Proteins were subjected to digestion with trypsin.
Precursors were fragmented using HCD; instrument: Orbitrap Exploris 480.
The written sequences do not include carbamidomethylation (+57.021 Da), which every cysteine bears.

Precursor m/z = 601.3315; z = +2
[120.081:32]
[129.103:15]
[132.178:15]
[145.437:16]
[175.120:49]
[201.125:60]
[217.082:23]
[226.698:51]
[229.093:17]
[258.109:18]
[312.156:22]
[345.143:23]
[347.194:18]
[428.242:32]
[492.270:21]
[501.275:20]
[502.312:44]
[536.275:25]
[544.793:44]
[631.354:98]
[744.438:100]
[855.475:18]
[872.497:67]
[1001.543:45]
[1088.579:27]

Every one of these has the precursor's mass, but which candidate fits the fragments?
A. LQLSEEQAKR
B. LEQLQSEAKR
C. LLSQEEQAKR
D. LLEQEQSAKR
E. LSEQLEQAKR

Final answer: E, LSEQLEQAKR.

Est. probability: 99%
Marked peaks:
mz,ion
175.120,y1
502.312,y4
631.354,y5
744.438,y6
872.497,y7
1001.543,y8
501.275,y8++
1088.579,y9
544.793,y9++
201.125,b2
855.475,y7-NH3
428.242,y7-NH3++
492.270,y8-H2O++
536.275,y9-NH3++
312.156,b3-H2O
217.082,int. SE
258.109,int. EQ
345.143,int. SEQ